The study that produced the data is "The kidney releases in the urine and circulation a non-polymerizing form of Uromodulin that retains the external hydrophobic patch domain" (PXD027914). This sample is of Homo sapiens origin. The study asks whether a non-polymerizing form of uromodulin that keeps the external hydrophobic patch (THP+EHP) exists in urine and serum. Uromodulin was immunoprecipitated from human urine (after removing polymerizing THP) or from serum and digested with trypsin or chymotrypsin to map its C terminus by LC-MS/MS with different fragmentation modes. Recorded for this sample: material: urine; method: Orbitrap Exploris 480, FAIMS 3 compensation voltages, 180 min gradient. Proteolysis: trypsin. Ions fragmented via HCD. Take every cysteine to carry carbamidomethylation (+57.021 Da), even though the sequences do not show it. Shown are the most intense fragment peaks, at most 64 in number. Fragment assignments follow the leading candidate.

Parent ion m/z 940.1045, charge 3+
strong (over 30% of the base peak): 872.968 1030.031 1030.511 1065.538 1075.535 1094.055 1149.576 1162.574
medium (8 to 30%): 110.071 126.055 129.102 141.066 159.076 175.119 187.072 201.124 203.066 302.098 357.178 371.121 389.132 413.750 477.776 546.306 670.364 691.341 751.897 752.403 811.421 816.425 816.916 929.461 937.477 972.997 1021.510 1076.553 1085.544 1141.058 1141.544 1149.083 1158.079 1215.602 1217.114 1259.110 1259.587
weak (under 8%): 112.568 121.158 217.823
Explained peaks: y1 +R at 175.12 | y7^2 at 413.75 | y8^2 +Q at 477.78 | y9^2 +H at 546.31 | y11^2 +TF at 670.36 | y12^2 +Y at 751.90 | y13^2 +E at 816.43 | y14^2 +I at 872.97 | y15^2 +E at 937.48 | y16^2 +A at 973.00 | y17^2 +N at 1030.03 | y18^2 +A at 1065.54 | y19^2 +G at 1094.06 | y20^2 +Q at 1158.08 | y21^2 +D at 1215.60 | y22^2 +S at 1259.11 | b2 +AN(deam) at 187.07 | b3 +D at 302.10 | b4 +S at 389.13 | y17-NH3^2 at 1021.51 | y19-NH3^2 at 1085.54 | y20-H2O^2 at 1149.08 | y20-NH3^2 at 1149.58 | b4-H2O at 371.12 | a2 at 159.08 | int(DS) at 203.07 | H immonium at 110.07
Call: AN(deam)DSDQGANAEIEYTFHQAPEVVRR
Probability correct: 95%
Next best: none
Modifications: deamidation on N2
Formula: C119H180N36O44
Monoisotopic mass: 2817.2954 Da
Precursor error: -1.3 ppm
Share of listed intensity explained: 64%
Bond coverage: 17 of 24
Protein match: Protocadherin-1 (PCDH1, Q08174)
Protein's organism: Homo sapiens
Observed mass: 2817.292 Da